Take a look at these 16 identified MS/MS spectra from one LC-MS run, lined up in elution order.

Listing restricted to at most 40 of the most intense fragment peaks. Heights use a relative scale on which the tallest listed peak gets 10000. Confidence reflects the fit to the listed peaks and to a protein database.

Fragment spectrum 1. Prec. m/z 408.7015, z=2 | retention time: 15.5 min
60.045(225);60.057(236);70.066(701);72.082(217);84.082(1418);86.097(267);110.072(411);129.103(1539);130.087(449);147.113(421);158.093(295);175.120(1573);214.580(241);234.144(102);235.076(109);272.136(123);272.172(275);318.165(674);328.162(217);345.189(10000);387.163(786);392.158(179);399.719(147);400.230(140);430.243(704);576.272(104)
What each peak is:
y1 +R	175.120
y4 +PAS	430.243
b2 +RD	272.136
b3 +D	387.163
y1-NH3	158.093
imm S	60.045
imm P	70.066
Interpretation: RDDPASR
Match confidence: fairly confident
Competing matches: none found

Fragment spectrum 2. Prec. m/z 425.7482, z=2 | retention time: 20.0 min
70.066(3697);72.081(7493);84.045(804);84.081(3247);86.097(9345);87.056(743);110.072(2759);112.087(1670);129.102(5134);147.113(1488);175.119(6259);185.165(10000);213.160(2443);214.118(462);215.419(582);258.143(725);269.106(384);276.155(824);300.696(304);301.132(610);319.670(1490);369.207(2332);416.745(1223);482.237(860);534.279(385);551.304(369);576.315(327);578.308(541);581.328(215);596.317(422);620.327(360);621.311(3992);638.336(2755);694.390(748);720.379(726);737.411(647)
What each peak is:
y1 +R	175.119
y4 +GYR	551.304
y4++	276.155
y5 +S	638.336
y5++	319.670
y6 +V	737.411
y6++	369.207
b2 +LV	213.160
y4-NH3	534.279
y5-H2O	620.327
y5-NH3	621.311
y6-NH3	720.379
a2	185.165
prec-H2O++	416.745
imm V	72.081
imm L/I	86.097
imm R-NH3	112.087
Interpretation: LVSGYRR
Match confidence: fairly confident
Competing matches: none found

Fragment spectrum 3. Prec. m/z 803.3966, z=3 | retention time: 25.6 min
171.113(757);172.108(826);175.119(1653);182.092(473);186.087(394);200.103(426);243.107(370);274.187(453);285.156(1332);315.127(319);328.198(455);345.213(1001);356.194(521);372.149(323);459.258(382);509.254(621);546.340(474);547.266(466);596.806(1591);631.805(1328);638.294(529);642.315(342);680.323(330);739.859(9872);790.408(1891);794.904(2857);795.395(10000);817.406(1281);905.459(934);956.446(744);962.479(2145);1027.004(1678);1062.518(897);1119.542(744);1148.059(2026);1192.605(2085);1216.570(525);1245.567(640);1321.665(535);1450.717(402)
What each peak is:
y5	509.254
y6 +E	638.294
y11	1192.605
y11++	596.806
y12 +E	1321.665
y17++	905.459
y18++ +N	962.479
y19++ +E	1027.004
y20++ +A	1062.518
y21++ +N	1119.542
y22++ +G	1148.059
b2 +IG	171.113
b3 +N	285.156
b4 +A	356.194
b12	1216.570
a4	328.198
int. GNA	243.107
int. NAE	315.127
int. GNAE	372.149
Interpretation: IGNAENASTTKEPSEKLESTSSK
Match confidence: fairly confident
Competing matches: none found

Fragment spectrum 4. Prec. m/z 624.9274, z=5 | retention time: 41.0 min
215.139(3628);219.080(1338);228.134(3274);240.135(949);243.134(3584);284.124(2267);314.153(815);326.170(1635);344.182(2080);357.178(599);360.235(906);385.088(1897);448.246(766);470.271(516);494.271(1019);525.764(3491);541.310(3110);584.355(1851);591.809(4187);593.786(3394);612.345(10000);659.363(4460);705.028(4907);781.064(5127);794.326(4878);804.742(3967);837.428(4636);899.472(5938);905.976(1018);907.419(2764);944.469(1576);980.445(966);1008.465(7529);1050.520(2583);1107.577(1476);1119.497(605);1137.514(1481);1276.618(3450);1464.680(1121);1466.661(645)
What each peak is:
y4	494.271
y11++	591.809
y19+++	705.028
y21+++ +DL	781.064
y22+++ +A	804.742
b4	470.271
b5 +A	541.310
b6 +A	612.345
b17++	905.976
a6	584.355
int. AAP	240.135
int. PAD	284.124
Interpretation: ERIAAAPADLYLRPGSEQPGRPGSHGYVR
Match confidence: fairly confident
Competing matches: none found

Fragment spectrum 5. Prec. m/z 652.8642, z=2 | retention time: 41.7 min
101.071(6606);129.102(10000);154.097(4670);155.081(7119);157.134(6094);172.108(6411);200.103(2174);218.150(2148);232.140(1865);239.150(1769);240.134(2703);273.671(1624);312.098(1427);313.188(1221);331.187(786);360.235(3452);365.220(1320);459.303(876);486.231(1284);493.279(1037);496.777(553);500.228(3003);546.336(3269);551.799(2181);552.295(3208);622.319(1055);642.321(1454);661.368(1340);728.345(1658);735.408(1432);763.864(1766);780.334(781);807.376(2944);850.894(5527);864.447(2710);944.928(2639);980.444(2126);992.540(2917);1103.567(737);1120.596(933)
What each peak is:
y2 +AK	218.150
y3 +F	365.220
y4 +Q	493.279
y5 +E	622.319
y6 +L	735.408
y7 +E	864.447
y8 +K	992.540
y8++	496.777
y9 +Q	1120.596
b3 +ALQ	313.188
y1-H2O	129.102
y9-NH3	1103.567
y9-H2O++	551.799
y9-NH3++	552.295
a2	157.134
imm Q	101.071
Interpretation: ALQKELEQFAK
Match confidence: confident
Competing matches: none found

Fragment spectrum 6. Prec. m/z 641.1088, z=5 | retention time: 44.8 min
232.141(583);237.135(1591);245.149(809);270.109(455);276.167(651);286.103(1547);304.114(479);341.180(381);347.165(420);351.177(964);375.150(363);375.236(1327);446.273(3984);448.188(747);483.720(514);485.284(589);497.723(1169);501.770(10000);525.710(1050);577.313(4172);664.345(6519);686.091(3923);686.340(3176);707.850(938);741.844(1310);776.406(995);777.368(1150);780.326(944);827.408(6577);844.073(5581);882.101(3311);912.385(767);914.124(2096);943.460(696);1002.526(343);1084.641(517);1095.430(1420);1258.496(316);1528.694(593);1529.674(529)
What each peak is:
y4++	245.149
y9	1002.526
y9++	501.770
y13++	741.844
y14++ +A	777.368
y24+++	844.073
y26+++ +PL	914.124
b3 +SSE	304.114
b4 +A	375.150
b3-H2O	286.103
Interpretation: SSEASPLGGLRPHNASSADSYDPISTDASRR
Match confidence: fairly confident
Competing matches: none found

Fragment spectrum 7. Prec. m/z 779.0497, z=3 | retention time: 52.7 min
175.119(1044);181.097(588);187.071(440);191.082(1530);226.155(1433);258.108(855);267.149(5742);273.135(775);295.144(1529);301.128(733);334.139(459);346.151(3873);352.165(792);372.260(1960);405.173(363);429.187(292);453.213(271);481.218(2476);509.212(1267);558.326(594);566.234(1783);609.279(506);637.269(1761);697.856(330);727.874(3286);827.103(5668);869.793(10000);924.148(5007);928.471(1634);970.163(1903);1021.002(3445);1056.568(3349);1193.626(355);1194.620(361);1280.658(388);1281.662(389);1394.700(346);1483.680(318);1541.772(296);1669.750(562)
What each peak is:
y3 +PKK	372.260
y5 +GE	558.326
y10	1056.568
y11 +H	1193.626
y12 +S	1280.658
y13 +N	1394.700
y13++	697.856
y14 +F	1541.772
y19++	1021.002
b2 +FF	295.144
b3 +G	352.165
a2	267.149
int. GEA	258.108
int. FGE	334.139
int. FGEA	405.173
y11 iso1	1194.620
y12 iso1	1281.662
Interpretation: FFGEALEFNSHPSNSIGEPKK
Match confidence: fairly confident
Competing matches: none found

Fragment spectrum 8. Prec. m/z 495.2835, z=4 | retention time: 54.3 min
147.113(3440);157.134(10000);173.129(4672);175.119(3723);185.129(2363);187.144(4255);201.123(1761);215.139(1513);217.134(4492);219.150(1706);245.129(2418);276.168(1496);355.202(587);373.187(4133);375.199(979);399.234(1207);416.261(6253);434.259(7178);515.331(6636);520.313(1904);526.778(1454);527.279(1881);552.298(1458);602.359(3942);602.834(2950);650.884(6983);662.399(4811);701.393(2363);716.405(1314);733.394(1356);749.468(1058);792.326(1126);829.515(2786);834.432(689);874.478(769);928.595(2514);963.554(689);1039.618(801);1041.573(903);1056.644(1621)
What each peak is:
y1 +R	175.119
y3 +QL	416.261
y4 +V	515.331
y5 +F	662.399
b6	733.394
b7 +T	834.432
y3-NH3	399.234
b9-H2O	1041.573
Interpretation: YKDVNITKPASVFVQLR
Match confidence: fairly confident
Competing matches: none found

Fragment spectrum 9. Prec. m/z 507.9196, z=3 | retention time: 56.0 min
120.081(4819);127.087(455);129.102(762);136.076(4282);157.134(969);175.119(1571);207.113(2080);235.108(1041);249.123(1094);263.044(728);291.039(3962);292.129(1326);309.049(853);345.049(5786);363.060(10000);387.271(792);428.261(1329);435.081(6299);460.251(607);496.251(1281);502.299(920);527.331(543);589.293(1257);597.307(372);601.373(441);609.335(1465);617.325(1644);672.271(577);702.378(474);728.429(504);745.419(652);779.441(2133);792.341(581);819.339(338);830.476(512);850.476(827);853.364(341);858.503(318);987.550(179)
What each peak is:
y1 +R	175.119
y3 +VL	387.271
y4 +D	502.299
y5 +D	617.325
b6	792.341
imm F	120.081
Interpretation: KFEEEELDDVLR
Match confidence: fairly confident
Competing matches: none found
Likely interfering peptide: YAGLLFSSR/2 at m/z 507.27, with b2 235.108, b3 292.129, y4 496.251, y5 609.335, y7 779.441, y8 850.476

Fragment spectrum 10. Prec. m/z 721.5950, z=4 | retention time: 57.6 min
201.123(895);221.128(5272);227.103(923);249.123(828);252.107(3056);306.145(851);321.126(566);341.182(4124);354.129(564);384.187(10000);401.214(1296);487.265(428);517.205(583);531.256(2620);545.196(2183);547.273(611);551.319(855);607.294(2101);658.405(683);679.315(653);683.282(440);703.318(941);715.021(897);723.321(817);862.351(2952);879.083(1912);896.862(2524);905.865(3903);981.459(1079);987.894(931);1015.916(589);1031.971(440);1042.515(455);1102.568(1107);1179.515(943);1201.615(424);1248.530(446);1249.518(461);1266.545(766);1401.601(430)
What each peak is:
y5	658.405
y7++ +WE	487.265
y8 +E	1102.568
y9 +V	1201.615
y9+++	401.214
y21+++	879.083
b2 +TF	249.123
b3 +G	306.145
a2	221.128
Interpretation: TFGMAEEYHRESMLVEWEQVKQR
Match confidence: fairly confident
Competing matches: none found

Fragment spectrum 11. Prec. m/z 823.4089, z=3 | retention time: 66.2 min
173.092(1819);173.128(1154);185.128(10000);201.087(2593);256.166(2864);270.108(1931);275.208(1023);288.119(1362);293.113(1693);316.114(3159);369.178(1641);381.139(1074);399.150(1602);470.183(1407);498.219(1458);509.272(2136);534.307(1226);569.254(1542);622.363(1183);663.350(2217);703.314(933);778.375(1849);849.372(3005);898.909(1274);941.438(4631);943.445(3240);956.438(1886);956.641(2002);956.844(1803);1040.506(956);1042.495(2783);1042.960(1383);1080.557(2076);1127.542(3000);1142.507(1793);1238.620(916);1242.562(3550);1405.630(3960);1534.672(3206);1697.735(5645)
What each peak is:
y4	509.272
y5 +L	622.363
y9	1080.557
y11 +SA	1238.620
b2 +LA	185.128
b8	943.445
int. ATD-H2O	270.108
int. ATD	288.119
Interpretation: LAETRENEVSTSATDELLSQFK
Match confidence: fairly confident
Competing matches: none found

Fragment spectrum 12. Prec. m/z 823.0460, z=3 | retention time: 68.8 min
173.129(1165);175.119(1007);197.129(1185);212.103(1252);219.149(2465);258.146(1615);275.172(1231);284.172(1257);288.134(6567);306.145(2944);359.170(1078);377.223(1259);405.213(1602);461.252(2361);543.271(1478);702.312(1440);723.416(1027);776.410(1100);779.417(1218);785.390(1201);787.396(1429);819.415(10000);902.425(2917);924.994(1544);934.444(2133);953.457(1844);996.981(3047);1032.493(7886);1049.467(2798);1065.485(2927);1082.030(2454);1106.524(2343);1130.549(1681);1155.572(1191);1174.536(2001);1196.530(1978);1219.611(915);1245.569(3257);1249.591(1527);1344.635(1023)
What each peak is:
y2 +HK	284.172
y4 +MQ	543.271
y6 +MI	787.396
y7 +D	902.425
y8 +Y	1065.485
y9 +M	1196.530
Interpretation: QLKEQQEMQQMYDMIMQHK
Match confidence: fairly confident
Competing matches: none found

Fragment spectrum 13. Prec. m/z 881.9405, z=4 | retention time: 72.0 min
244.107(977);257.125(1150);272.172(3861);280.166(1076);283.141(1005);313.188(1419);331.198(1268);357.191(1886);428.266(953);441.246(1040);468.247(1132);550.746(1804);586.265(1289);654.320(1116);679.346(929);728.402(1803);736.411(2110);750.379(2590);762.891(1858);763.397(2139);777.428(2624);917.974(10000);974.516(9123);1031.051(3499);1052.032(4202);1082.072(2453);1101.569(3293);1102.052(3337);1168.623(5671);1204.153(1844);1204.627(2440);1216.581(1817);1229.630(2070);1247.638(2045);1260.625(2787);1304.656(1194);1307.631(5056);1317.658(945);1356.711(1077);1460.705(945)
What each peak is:
y2 +PR	272.172
y13++	728.402
y16++ +SEY	917.974
y17++ +L	974.516
y18++ +L	1031.051
y21++ +SST	1168.623
y22++ +A	1204.153
y23++ +S	1247.638
y24++ +N	1304.656
y5-NH3++	313.188
b3-H2O	283.141
Interpretation: QTAEESGITNSASSTLLSEYNVTNNSIALRTPR
Match confidence: fairly confident
Competing matches: none found

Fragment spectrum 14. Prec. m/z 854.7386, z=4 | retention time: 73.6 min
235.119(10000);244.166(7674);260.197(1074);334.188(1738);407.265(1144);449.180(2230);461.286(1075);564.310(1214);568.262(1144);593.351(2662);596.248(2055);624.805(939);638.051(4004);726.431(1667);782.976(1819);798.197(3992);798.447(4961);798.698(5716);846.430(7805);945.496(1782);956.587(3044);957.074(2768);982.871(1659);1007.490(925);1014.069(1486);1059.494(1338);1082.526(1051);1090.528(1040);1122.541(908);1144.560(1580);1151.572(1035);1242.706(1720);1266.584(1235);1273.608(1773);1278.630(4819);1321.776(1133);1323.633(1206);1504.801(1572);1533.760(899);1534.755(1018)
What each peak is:
y2 +PK	244.166
y14++	726.431
y15++ +L	782.976
y18+++ +PHI	638.051
y23++	1242.706
y30++++	798.197
b4	461.286
b14	1504.801
b28+++	982.871
int. PHV	334.188
y30++++ iso1	798.447
y30++++ iso2	798.698
Interpretation: LIPHVTSAINTELDPHILSASPSVISRPIIPK
Match confidence: fairly confident
Competing matches: none found

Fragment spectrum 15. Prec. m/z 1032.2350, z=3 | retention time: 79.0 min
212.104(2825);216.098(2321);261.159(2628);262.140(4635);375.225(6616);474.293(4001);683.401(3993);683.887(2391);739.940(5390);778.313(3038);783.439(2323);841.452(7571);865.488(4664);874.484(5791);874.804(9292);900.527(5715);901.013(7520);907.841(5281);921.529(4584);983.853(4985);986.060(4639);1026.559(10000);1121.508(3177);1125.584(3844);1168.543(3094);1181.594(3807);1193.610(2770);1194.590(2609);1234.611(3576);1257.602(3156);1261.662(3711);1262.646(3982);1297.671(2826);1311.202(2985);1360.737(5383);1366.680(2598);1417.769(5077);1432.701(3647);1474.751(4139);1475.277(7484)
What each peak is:
y2 +DK	262.140
y3 +L	375.225
y4 +V	474.293
y10	1125.584
b12++	683.401
b13++ +L	739.940
b14++ +S	783.439
b16++ +YL	921.529
b22++	1261.662
b23++ +V	1311.202
b24++ +V	1360.737
prec-NH3+++	1026.559
Interpretation: RRELLESISPALLSYLQGHTQEVVLDK
Match confidence: fairly confident
Competing matches: none found

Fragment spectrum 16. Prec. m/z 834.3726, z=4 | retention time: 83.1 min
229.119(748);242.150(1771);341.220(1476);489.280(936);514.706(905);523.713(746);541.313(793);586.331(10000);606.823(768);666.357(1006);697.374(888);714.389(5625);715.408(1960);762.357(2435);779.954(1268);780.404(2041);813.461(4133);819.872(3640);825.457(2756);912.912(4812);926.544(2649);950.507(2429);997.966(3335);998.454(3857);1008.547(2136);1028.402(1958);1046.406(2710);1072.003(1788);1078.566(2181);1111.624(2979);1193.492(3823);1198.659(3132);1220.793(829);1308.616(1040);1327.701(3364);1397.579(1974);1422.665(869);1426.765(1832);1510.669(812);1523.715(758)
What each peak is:
y5	666.357
y6 +N	780.404
y8 +GL	950.507
y9 +Q	1078.566
y11 +DD	1308.616
y12 +N	1422.665
y13 +T	1523.715
y13++	762.357
y14++ +D	819.872
y15++ +W	912.912
y17++ +GL	997.966
b8++	523.713
b9 +F	1193.492
b11 +FG	1397.579
b12 +L	1510.669
b8-H2O	1028.402
b8-H2O++	514.706
Interpretation: QERWDEDSFFGLWDTNDDQGLNSEFKR
Match confidence: confident
Competing matches: none found

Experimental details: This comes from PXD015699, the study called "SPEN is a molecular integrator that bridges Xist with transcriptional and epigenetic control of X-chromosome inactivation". The sample is from Mus musculus. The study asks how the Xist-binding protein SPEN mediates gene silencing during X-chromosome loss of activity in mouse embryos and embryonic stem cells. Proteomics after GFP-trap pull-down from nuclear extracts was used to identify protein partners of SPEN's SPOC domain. Sample details: material: nuclear extract; extract: GFP-trap immunoprecipitate. Proteins were proteolysed with trypsin. Instrument: Q Exactive HF-X; fragmentation: HCD.